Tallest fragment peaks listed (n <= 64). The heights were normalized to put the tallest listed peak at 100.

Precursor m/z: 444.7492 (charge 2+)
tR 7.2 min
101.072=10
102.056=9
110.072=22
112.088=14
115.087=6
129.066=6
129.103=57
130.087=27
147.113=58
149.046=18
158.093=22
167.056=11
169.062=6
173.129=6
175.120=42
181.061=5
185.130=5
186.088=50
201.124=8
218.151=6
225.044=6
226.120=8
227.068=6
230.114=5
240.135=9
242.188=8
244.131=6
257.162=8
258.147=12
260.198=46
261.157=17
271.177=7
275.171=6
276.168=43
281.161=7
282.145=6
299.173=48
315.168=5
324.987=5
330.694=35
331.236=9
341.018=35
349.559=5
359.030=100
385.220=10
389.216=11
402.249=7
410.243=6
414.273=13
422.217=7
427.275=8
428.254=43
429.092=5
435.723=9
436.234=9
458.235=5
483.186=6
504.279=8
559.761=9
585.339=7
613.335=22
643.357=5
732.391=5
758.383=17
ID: IDRVETR (low)
Measured neutral mass: 887.484 Da
Explained peaks:
101.072=10 "?"
102.056=9 "E immonium"
110.072=22 "?"
112.088=14 "R-NH3 immonium"
115.087=6 "?"
129.066=6 "?"
129.103=57 "?"
130.087=27 "?"
147.113=58 "?"
149.046=18 "?"
158.093=22 "y1-NH3"
167.056=11 "?"
169.062=6 "?"
173.129=6 "?"
175.120=42 "y1"
181.061=5 "?"
185.130=5 "?"
186.088=50 "?"
201.124=8 "a2"
218.151=6 "?"
225.044=6 "?"
226.120=8 "?"
227.068=6 "?"
230.114=5 "?"
240.135=9 "?"
242.188=8 "?"
244.131=6 "y4-NH3^2"
257.162=8 "?"
258.147=12 "?"
260.198=46 "?"
261.157=17 "?"
271.177=7 "?"
275.171=6 "?"
276.168=43 "y2"
281.161=7 "?"
282.145=6 "?"
299.173=48 "?"
315.168=5 "?"
324.987=5 "?"
330.694=35 "y5^2"
331.236=9 "?"
341.018=35 "?"
349.559=5 "?"
359.030=100 "?"
385.220=10 "b3"
389.216=11 "?"
402.249=7 "?"
410.243=6 "?"
414.273=13 "?"
422.217=7 "?"
427.275=8 "?"
428.254=43 "?"
429.092=5 "?"
435.723=9 "?"
436.234=9 "prec-NH3^2"
458.235=5 "?"
483.186=6 "?"
504.279=8 "y4"
559.761=9 "?"
585.339=7 "a5"
613.335=22 "b5"
643.357=5 "y5-NH3"
732.391=5 "?"
758.383=17 "y6-NH3"

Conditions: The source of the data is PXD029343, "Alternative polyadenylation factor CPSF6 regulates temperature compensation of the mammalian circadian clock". In terms of species, the sample is from Homo sapiens. Experimental condition: strain: U-2 OS; material: cells. The digestion used trypsin. Instrument: Q Exactive HF, HCD.